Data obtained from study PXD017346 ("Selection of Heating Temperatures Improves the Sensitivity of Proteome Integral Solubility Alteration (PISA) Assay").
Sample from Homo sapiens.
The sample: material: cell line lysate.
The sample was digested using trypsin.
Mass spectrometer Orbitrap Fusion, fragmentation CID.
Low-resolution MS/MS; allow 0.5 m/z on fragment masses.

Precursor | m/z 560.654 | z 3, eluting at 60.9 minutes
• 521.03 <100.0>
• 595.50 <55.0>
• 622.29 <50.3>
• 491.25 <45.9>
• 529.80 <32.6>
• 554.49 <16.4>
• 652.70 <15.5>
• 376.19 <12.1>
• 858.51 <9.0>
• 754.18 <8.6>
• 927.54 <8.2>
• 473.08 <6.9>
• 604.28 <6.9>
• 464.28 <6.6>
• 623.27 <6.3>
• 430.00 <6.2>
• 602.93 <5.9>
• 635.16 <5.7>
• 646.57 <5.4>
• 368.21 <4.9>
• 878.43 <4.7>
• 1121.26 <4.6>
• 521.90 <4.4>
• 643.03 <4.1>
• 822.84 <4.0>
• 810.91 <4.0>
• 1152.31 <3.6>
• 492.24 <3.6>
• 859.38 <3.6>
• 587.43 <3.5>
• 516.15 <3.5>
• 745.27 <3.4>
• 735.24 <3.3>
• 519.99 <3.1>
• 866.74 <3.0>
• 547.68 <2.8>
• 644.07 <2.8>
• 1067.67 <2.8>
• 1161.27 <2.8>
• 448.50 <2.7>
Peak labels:
376.19,y1
491.25,y2
622.29,y3
368.21,y4²⁺
745.27,b5
858.51,b6
529.80,b8²⁺
595.50,b9²⁺
652.70,b10²⁺
927.54,b7-H2O
464.28,b7-H2O²⁺
521.03,b8-H2O²⁺
554.49,prec-H2O³⁺
492.24,y2 iso1
623.27,y3 iso1
859.38,b6 iso1
First choice: [TMT6plex]-MLGDVLSIMDK[TMT6plex] - very high
PTMs: a TMT 6/10/11-plex tag on the N-terminus and a TMT 6/10/11-plex tag on K11
Chemical formula: C68[13C]8H132N14[15N]2O21S2
Monoisotopic mass: 1678.9403 Da
Cleavages seen: 6 of 10
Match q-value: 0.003
Protein: Cdc42 effector protein 4 (CDC42EP4, Q9H3Q1)
Order not fixed by the main ion series: M1-V5